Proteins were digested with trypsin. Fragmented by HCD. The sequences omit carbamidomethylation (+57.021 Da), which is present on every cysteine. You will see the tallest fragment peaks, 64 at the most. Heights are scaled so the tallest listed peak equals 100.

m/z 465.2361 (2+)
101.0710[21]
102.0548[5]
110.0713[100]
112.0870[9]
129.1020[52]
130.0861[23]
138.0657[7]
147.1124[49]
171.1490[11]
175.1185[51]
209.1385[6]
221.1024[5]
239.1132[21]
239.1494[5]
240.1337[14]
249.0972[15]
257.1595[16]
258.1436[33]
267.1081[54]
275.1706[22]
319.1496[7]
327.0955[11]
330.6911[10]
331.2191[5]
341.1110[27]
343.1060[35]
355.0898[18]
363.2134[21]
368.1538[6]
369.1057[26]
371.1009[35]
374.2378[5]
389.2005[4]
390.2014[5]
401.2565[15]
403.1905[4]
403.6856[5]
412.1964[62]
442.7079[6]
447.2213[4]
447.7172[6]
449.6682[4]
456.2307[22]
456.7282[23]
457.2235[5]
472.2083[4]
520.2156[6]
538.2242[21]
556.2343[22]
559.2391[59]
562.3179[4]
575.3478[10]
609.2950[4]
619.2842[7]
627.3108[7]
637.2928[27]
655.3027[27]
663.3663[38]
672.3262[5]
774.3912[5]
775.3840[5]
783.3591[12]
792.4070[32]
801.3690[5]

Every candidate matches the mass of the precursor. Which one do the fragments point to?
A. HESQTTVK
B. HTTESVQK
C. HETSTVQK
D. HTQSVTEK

HETSTVQK, labeled C. Ion matches (b and y): 5 for A, 8 for B, 11 for C and 4 for D.

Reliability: very strong, 99%
Identified fragments: {"imm. Q": 101.0710, "imm. E": 102.0548, "imm. H": 110.0713, "y1-18": 129.1020, "y1-17": 130.0861, "y1": 147.1124, "a2": 239.1132, "b2-18": 249.0972, "y2-18": 257.1595, "y2-17": 258.1436, "b2": 267.1081, "y2": 275.1706, "b6-18(2+)": 319.1496, "b3": 368.1538, "y3": 374.2378, "internal-TSTV": 389.2005, "parent-18(2+)": 456.2307, "parent-17(2+)": 456.7282, "b5-18": 538.2242, "b5": 556.2343, "y5": 562.3179, "a6": 627.3108, "b6-18": 637.2928, "b6": 655.3027, "y6": 663.3663, "y7-18": 774.3912, "y7-17": 775.3840, "b7": 783.3591, "y7": 792.4070}